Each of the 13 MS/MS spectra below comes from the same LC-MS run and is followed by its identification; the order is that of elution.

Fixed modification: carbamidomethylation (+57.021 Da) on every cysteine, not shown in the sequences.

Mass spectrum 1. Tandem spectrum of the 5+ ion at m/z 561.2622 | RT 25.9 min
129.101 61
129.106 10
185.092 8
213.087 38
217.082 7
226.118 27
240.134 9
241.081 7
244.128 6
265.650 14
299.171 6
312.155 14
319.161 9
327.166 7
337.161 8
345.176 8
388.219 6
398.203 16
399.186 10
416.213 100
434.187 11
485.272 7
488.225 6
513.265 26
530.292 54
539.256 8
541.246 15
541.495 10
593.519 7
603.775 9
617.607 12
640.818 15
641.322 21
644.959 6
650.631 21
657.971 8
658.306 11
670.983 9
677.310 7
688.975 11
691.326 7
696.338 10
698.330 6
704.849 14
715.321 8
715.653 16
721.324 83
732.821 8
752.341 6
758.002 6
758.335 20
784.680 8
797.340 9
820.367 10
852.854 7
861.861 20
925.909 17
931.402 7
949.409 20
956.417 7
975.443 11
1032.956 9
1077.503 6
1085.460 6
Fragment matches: 319.161 y3 +KGD, 434.187 y4 +D, 691.326 y6 +EK, 820.367 y7 +E, 949.409 y8 +E, 1077.503 y9 +K, 539.256 y9 2+, 603.775 y10 2+ +E, 732.821 y12 2+ +EE, 797.340 y13 2+ +E, 861.861 y14 2+ +E, 925.909 y15 2+ +K, 617.607 y15 3+, 975.443 y16 2+ +V, 650.631 y16 3+, 1032.956 y17 2+ +D, 688.975 y17 3+, 721.324 y18 3+ +P, 345.176 b3 +KTD, 416.213 b4 +A, 513.265 b5 +P, 641.322 b6 +Q, 337.161 y6-H2O 2+, 931.402 y8-H2O, 852.854 y14-H2O 2+, 327.166 b3-H2O, 398.203 b4-H2O, 399.186 b4-NH3, 388.219 a4, 485.272 a5, 185.092 int. PD-CO, 213.087 int. PD, 217.082 int. TD, 226.118 int. PQ, 244.128 int. KD, 312.155 int. PDV, 698.330 int. PDVKEE
Interpretation: KTDAPQPDVKEEEEEKEEEKDKGD
Certainty: very high, 98%
Error: +0.7 ppm

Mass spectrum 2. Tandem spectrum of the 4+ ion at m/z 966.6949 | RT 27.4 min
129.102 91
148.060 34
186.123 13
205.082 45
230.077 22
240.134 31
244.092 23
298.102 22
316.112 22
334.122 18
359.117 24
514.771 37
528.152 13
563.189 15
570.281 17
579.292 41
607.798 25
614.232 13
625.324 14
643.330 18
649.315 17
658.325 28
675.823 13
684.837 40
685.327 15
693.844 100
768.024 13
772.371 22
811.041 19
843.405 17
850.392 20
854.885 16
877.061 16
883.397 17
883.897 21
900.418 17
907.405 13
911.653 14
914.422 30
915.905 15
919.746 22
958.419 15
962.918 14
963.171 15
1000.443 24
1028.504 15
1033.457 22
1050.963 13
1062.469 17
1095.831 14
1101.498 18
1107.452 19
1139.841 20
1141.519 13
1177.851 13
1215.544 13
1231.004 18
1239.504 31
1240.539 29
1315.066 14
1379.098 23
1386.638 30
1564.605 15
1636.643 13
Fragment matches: 148.060 y1 +E, 205.082 y2 +G, 334.122 y3 +E, 563.189 y5 +DN, 850.392 y24 3+, 643.330 b5, 772.371 b6 +E, 843.405 b7 +A, 514.771 b9 2+ +GK, 579.292 b10 2+ +E, 607.798 b11 2+ +G, 658.325 b12 2+ +T, 693.844 b13 2+ +A, 1000.443 b19 2+, 1050.963 b20 2+ +T, 877.061 b25 3+, 919.746 b26 3+ +Q, 316.112 y3-H2O, 1231.004 y23-NH3 2+, 240.134 b2-H2O, 625.324 b5-H2O, 883.397 b8-NH3, 570.281 b10-H2O 2+, 649.315 b12-H2O 2+, 684.837 b13-H2O 2+, 685.327 b13-NH3 2+, 186.123 int. GK, 230.077 int. DN, 244.092 int. EN, 359.117 int. DNE
Interpretation: KEEKQEAGKEGTAPSENGETKAEEAQKTESVDNEGE
Certainty: high, 90%
Error: +1.0 ppm

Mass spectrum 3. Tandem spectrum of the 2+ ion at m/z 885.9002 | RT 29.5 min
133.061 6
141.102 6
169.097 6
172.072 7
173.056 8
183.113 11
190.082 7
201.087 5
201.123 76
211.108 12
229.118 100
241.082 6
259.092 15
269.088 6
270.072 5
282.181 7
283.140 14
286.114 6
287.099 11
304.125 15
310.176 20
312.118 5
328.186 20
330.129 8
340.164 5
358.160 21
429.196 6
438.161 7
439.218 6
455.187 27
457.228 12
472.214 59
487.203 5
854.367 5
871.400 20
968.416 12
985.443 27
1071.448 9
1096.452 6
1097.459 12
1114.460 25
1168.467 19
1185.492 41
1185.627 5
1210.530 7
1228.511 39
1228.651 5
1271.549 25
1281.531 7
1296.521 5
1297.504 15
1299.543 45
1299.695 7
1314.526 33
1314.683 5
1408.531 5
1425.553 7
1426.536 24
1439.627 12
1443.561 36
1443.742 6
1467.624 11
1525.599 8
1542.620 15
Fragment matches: 133.061 y1 +N, 190.082 y2 +G, 304.125 y3 +N, 472.214 y5 +PA, 871.400 y9, 985.443 y10 +N, 229.118 b2 +EV, 328.186 b3 +V, 457.228 b4 +E, 172.072 y2-H2O, 173.056 y2-NH3, 286.114 y3-H2O, 287.099 y3-NH3, 455.187 y5-NH3, 854.367 y9-NH3, 968.416 y10-NH3, 1097.459 y11-NH3, 211.108 b2-H2O, 310.176 b3-H2O, 439.218 b4-H2O, 1210.530 b11-H2O, 201.123 a2, 141.102 int. AP-CO, 169.097 int. AP, 201.087 int. EA, 241.082 int. EE-H2O, 259.092 int. EE, 283.140 int. PAN, 312.118 int. EEA-H2O, 330.129 int. EEA, 340.164 int. PANG, 358.160 int. VEE, 429.196 int. VEEA
Interpretation: EVVEEAENGRDAPANGN
Certainty: very high, 99%
Error: +2.4 ppm

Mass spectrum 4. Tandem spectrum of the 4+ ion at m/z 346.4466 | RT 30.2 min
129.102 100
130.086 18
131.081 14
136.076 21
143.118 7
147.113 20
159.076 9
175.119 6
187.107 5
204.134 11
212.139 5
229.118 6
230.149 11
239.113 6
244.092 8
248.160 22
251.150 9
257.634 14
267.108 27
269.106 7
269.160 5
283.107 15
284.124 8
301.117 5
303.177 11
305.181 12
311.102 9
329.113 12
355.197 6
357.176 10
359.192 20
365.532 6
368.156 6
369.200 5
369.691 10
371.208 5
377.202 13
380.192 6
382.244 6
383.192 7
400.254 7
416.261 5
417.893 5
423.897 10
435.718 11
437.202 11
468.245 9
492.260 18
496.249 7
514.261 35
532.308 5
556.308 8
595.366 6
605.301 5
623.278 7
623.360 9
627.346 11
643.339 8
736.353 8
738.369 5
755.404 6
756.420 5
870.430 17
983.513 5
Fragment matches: 147.113 y1 +K, 248.160 y2 +T, 377.202 y3 +E, 514.261 y4 +H, 257.634 y4 2+, 627.346 y5 +I, 755.404 y6 +Q, 870.430 y7 +D, 435.718 y7 2+, 983.513 y8 +L, 492.260 y8 2+, 556.308 y9 2+ +K, 371.208 y9 3+, 423.897 y11 3+ +GT, 400.254 b4, 756.420 b7 +LDQ, 129.102 y1-H2O, 130.086 y1-NH3, 230.149 y2-H2O, 359.192 y3-H2O, 496.249 y4-H2O, 369.200 y6-H2O 2+, 369.691 y6-NH3 2+, 382.244 b4-H2O, 143.118 a2, 131.081 int. GT-CO, 159.076 int. GT, 229.118 int. LD, 239.113 int. HE-CO, 244.092 int. DQ, 251.150 int. IH, 267.108 int. HE, 357.176 int. LDQ, 368.156 int. HET, 380.192 int. IHE
Interpretation: IGTKLDQIHETK
Certainty: very high, 99%
Error: +0.6 ppm

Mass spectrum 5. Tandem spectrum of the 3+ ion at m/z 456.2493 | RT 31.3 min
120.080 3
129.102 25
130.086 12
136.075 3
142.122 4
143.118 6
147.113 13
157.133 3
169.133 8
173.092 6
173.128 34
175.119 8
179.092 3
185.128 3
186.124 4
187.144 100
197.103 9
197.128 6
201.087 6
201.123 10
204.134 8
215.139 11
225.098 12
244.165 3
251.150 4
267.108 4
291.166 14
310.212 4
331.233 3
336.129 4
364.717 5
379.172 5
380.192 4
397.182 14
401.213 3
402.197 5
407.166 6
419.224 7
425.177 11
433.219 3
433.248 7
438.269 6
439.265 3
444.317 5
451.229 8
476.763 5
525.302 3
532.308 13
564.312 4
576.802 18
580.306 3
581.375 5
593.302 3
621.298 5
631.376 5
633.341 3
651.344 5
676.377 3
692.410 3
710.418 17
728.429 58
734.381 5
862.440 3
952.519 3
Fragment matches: 147.113 y1 +K, 204.134 y2 +G, 291.166 y3 +S, 419.224 y4 +Q, 532.308 y5 +L, 631.376 y6 +V, 728.429 y7 +P, 364.717 y7 2+, 433.248 y8 2+ +H, 952.519 y9 +S, 476.763 y9 2+, 576.802 y11 2+ +AE, 633.341 y12 2+ +L, 215.139 b2 +TL, 129.102 y1-H2O, 130.086 y1-NH3, 186.124 y2-H2O, 401.213 y4-H2O, 402.197 y4-NH3, 710.418 y7-H2O, 197.128 b2-H2O, 621.298 b6-H2O, 187.144 a2, 157.133 int. LA-CO, 173.092 int. AE-CO, 185.128 int. LA, 197.103 int. SH-CO, 201.087 int. AE, 225.098 int. SH, 310.212 int. PVL, 425.177 int. AESH, 438.269 int. PVLQ, 525.302 int. PVLQS
Interpretation: TLAESHPVLQSGK
Certainty: very high, 99%
Error: +0.6 ppm

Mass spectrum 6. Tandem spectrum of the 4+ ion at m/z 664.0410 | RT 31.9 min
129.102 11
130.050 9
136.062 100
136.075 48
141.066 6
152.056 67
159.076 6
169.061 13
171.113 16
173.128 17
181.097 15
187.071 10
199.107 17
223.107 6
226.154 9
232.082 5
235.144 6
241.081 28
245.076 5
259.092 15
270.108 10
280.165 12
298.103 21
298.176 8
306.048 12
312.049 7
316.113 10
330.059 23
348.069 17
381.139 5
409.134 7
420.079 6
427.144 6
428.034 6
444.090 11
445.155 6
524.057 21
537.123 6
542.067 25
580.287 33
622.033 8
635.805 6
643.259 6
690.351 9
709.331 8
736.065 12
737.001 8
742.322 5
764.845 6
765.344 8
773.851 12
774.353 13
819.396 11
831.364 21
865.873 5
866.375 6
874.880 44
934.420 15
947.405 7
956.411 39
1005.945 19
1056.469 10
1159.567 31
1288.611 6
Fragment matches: 690.351 y6, 819.396 y7 +E, 934.420 y8 +D, 1159.567 y10 +PK, 580.287 y10 2+, 1288.611 y11 +E, 709.331 y12 2+ +E, 773.851 y13 2+ +E, 831.364 y14 2+ +D, 874.880 y15 2+ +S, 956.411 y16 2+ +Y, 1005.945 y17 2+ +V, 1056.469 y18 2+ +T, 737.001 y19 3+ +P, 187.071 b2 +EG, 316.113 b3 +E, 445.155 b4 +E, 643.259 b6 +PT, 742.322 b7 +V, 635.805 y11-H2O 2+, 764.845 y13-H2O 2+, 765.344 y13-NH3 2+, 865.873 y15-H2O 2+, 947.405 y16-H2O 2+, 169.061 b2-H2O, 298.103 b3-H2O, 427.144 b4-H2O, 159.076 a2, 171.113 int. PT-CO, 181.097 int. PT-H2O, 199.107 int. PT, 226.154 int. PK, 241.081 int. EE-H2O, 245.076 int. DE, 259.092 int. EE, 280.165 int. PTV-H2O, 298.176 int. PTV, 136.075 Y immonium, 774.353 y13 2+ isotope, 866.375 y15-H2O 2+ isotope
Interpretation: EGEEPTVYSDEEEPKDESARKND
Certainty: very high, 99%
Error: +1.4 ppm

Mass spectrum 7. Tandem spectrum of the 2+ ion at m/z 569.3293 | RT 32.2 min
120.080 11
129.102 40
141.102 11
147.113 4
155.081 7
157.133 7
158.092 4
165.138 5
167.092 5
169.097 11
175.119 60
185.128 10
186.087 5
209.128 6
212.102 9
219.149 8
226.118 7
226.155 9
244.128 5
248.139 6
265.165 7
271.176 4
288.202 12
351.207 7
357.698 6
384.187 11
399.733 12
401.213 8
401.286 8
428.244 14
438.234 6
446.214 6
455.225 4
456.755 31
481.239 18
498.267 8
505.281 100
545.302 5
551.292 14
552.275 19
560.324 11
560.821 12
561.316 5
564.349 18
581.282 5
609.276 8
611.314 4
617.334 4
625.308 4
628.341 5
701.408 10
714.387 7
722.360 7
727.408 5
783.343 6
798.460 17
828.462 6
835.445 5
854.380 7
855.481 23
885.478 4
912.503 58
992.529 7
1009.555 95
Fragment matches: 175.119 y1 +R, 288.202 y2 +L, 401.286 y3 +I, 564.349 y4 +Y, 701.408 y5 +H, 351.207 y5 2+, 798.460 y6 +P, 399.733 y6 2+, 855.481 y7 +G, 428.244 y7 2+, 912.503 y8 +G, 456.755 y8 2+, 1009.555 y9 +P, 505.281 y9 2+, 226.155 b2 +KP, 158.092 y1-NH3, 271.176 y2-NH3, 992.529 y9-NH3, 209.128 b2-NH3, 265.165 b3-H2O, 560.324 prec-H2O 2+, 155.081 int. PG, 212.102 int. PGG, 446.214 int. PGGPH, 609.276 int. PGGPHY, 560.821 prec-H2O 2+ isotope
Interpretation: KPGGPHYILR
Certainty: very high, 99%
Error: -1.2 ppm

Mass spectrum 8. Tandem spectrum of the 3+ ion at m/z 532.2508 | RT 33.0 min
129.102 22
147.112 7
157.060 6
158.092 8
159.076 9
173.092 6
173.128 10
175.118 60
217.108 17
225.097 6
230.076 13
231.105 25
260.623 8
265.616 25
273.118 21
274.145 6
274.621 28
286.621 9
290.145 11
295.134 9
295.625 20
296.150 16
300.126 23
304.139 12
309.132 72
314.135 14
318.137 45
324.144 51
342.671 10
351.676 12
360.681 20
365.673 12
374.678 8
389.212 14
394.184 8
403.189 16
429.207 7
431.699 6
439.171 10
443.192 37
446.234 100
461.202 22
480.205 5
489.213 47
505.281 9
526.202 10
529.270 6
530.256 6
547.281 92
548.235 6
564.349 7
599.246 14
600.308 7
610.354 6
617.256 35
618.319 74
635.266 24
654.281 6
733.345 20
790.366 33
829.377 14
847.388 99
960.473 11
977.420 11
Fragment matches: 175.118 y1 +R, 290.145 y2 +D, 389.212 y3 +V, 446.234 y4 +G, 547.281 y5 +T, 274.145 y5 2+, 618.319 y6 +A, 733.345 y7 +D, 790.366 y8 +G, 847.388 y9 +G, 960.473 y10 +L, 324.144 b2 +HW, 461.202 b3 +H, 231.105 b3 2+, 548.235 b4 +S, 274.621 b4 2+, 635.266 b5 +S, 318.137 b5 2+, 374.678 b6 2+ +L, 403.189 b7 2+ +G, 431.699 b8 2+ +G, 977.420 b9 +D, 489.213 b9 2+, 158.092 y1-NH3, 273.118 y2-NH3, 429.207 y4-NH3, 529.270 y5-H2O, 530.256 y5-NH3, 600.308 y6-H2O, 829.377 y9-H2O, 443.192 b3-H2O, 265.616 b4-H2O 2+, 617.256 b5-H2O, 309.132 b5-H2O 2+, 365.673 b6-H2O 2+, 394.184 b7-H2O 2+, 480.205 b9-H2O 2+, 296.150 a2, 159.076 int. TG, 173.092 int. AT, 225.097 int. HS, 230.076 int. GGD
Interpretation: HWHSSLGGDATGVDR
Certainty: very high, 99%
Error: +1.3 ppm

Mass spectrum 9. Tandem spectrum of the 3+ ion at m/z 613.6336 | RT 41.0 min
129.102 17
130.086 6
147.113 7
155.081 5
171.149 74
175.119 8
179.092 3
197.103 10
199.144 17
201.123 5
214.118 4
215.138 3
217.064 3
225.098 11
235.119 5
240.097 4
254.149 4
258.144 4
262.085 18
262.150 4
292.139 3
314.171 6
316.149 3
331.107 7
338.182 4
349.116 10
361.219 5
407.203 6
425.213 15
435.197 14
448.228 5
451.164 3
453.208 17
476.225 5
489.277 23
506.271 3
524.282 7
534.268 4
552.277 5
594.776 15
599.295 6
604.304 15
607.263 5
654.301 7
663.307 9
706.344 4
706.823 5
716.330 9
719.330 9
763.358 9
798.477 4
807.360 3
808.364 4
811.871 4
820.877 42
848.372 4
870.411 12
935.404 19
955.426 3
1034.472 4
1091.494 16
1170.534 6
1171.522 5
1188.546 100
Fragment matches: 175.119 y1 +R, 262.150 y2 +S, 361.219 y3 +V, 489.277 y4 +Q, 604.304 y5 +D, 719.330 y6 +D, 848.372 y7 +E, 935.404 y8 +S, 1034.472 y9 +V, 1091.494 y10 +G, 1188.546 y11 +P, 594.776 y11 2+, 663.307 y12 2+ +H, 706.823 y13 2+ +S, 763.358 y14 2+ +L, 820.877 y15 2+ +D, 870.411 y16 2+ +V, 199.144 b2 +VV, 314.171 b3 +D, 1170.534 y11-H2O, 1171.522 y11-NH3, 654.301 y12-H2O 2+, 811.871 y15-H2O 2+, 171.149 a2, 155.081 int. PG, 197.103 int. SH-CO, 201.123 int. LS, 225.098 int. SH, 235.119 int. HP, 254.149 int. PGV, 292.139 int. HPG, 316.149 int. DLS, 338.182 int. LSH, 453.208 int. DLSH
Interpretation: VVDLSHPGVSEDDQVSR
Certainty: very high, 99%
Error: -0.9 ppm

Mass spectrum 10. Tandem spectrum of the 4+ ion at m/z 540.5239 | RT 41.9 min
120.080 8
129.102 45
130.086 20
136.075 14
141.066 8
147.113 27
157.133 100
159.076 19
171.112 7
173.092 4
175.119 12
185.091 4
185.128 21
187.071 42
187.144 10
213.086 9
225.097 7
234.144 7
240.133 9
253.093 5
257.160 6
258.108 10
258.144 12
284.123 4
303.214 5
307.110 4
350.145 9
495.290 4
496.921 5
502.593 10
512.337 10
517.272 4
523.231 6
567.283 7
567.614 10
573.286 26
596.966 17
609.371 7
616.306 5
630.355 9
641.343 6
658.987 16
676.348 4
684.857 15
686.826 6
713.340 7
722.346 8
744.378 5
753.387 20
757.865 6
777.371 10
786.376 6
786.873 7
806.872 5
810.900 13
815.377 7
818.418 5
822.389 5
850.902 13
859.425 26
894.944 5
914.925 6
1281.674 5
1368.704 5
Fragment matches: 147.113 y1 +K, 495.290 y9 2+, 1281.674 y11 +YE, 641.343 y11 2+, 1368.704 y12 +S, 684.857 y12 2+, 753.387 y13 2+ +H, 502.593 y13 3+, 810.900 y14 2+ +D, 859.425 y15 2+ +P, 573.286 y15 3+, 894.944 y16 2+ +A, 596.966 y16 3+, 658.987 y18 3+ +GE, 185.128 b2 +AL, 129.102 y1-H2O, 130.086 y1-NH3, 257.160 y2-H2O, 258.144 y2-NH3, 676.348 y12-NH3 2+, 744.378 y13-H2O 2+, 157.133 a2, 141.066 int. SA-H2O, 159.076 int. SA, 171.112 int. LG, 185.091 int. PD-CO, 187.071 int. GE, 213.086 int. PD, 225.097 int. HS, 253.093 int. DH, 258.108 int. GEA, 284.123 int. APD, 350.145 int. PDH, 136.075 Y immonium
Interpretation: ALGEAPDHSYESLRVTSAQK
Certainty: high, 90%
Error: +0.5 ppm

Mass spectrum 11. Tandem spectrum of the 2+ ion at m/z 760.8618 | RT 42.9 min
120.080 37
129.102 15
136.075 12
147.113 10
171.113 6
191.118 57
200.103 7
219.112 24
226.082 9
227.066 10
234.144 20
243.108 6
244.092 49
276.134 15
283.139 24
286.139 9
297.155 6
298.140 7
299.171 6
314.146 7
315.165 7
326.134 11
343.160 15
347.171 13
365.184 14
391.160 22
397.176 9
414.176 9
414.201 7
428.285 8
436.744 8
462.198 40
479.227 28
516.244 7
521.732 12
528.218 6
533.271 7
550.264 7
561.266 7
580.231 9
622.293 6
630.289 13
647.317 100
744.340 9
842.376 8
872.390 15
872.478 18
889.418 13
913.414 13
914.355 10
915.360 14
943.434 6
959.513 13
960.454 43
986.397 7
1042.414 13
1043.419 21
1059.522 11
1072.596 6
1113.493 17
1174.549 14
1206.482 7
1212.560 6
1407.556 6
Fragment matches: 147.113 y1 +K, 234.144 y2 +S, 365.184 y3 +M, 479.227 y4 +N, 550.264 y5 +A, 647.317 y6 +P, 889.418 y8 +QN, 960.454 y9 +A, 1059.522 y10 +V, 1174.549 y11 +D, 219.112 b2 +AF, 347.171 b3 +Q, 462.198 b4 +D, 561.266 b5 +V, 129.102 y1-H2O, 630.289 y6-NH3, 744.340 y7-NH3, 872.390 y8-NH3, 943.434 y9-NH3, 191.118 a2, 533.271 a5, 171.113 int. VA, 200.103 int. AQ, 243.108 int. QN, 244.092 int. QD, 276.134 int. FQ, 283.139 int. NPA, 286.139 int. DVA, 299.171 int. VAQ, 314.146 int. AQN, 343.160 int. QDV, 391.160 int. FQD, 120.080 F immonium
Interpretation: AFQDVAQNPANMSK
Certainty: very high, 99%
Error: +0.1 ppm

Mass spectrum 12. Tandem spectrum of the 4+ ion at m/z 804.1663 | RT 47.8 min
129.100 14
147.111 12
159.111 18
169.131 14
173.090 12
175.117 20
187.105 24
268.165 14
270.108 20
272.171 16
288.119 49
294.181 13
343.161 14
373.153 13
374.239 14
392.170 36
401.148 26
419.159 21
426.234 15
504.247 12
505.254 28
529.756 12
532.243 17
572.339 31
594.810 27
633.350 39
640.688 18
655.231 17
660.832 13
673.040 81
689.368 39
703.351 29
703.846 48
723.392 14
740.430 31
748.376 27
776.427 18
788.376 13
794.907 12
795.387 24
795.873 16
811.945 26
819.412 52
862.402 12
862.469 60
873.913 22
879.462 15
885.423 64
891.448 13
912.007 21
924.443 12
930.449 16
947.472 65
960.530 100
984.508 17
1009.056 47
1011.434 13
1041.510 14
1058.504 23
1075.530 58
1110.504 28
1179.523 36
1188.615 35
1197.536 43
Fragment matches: 147.111 y1 +K, 374.239 y3 +NL, 572.339 y5 +PT, 740.430 y7 +PA, 776.427 y14 2+, 811.945 y15 2+ +A, 862.469 y16 2+ +T, 912.007 y17 2+ +V, 960.530 y18 2+ +P, 640.688 y18 3+, 1009.056 y19 2+ +P, 673.040 y19 3+, 187.105 b2 +VS, 924.443 b9, 1110.504 b11 +GE, 1197.536 b12 +S, 947.472 b28 3+, 268.165 b3-H2O, 426.234 b5-H2O, 1179.523 b12-H2O, 159.111 a2, 173.090 int. TA, 294.181 int. PPV
Interpretation: VSVSAVHDEGESPPVTAQETTRPVPAPTNLK
Certainty: high, 90%
Error: +1.5 ppm
Another precursor seems to contribute: AESMLQQADKLGCR, charge 2, m/z 803.89; its peaks: 175.117 y1, 288.119 b3, 392.170 y3, 419.159 b4, 505.254 y4, 532.243 b5, 633.350 y5, 748.376 y6, 819.412 y7, 1075.530 y9, 1188.615 y10

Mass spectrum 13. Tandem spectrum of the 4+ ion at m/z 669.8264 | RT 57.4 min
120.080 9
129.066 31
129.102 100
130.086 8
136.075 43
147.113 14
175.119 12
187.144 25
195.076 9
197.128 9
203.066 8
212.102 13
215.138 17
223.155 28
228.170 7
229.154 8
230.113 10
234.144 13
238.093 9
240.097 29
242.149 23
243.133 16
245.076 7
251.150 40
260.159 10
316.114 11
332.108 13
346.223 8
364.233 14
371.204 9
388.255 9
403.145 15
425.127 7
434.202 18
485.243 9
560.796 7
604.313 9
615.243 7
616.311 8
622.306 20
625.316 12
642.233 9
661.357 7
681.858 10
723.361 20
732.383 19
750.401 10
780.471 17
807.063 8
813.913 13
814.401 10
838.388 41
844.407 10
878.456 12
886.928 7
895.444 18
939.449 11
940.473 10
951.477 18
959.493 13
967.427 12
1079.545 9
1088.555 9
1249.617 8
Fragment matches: 147.113 y1 +K, 234.144 y2 +S, 371.204 y3 +H, 485.243 y4 +N, 622.306 y5 +H, 750.401 y6 +K, 878.456 y7 +Q, 560.796 y9 2+ +EI, 1249.617 y10 +E, 625.316 y10 2+, 681.858 y11 2+ +L, 732.383 y12 2+ +T, 813.913 y13 2+ +Y, 895.444 y14 2+ +Y, 959.493 y15 2+ +K, 807.063 y20 3+, 129.102 y1-H2O, 130.086 y1-NH3, 616.311 y10-H2O 2+, 886.928 y14-NH3 2+, 240.097 b2-H2O, 642.233 b6-H2O, 230.113 a2, 316.114 int. DEA, 332.108 int. SDE, 403.145 int. SDEA, 136.075 Y immonium
Interpretation: EQSDEAVKYYTLEEIQKHNHSK
Certainty: very high, 99%
Error: -2.3 ppm

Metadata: Taxon: Homo sapiens. Experimental condition: clinical group: histologically normal; time: fetal; material: liver; extract: basic reversed-phase peptide fractionation; method: basic reversed-phase fractionation, LTQ Orbitrap Elite; fraction: 22. Acquired with HCD fragmentation.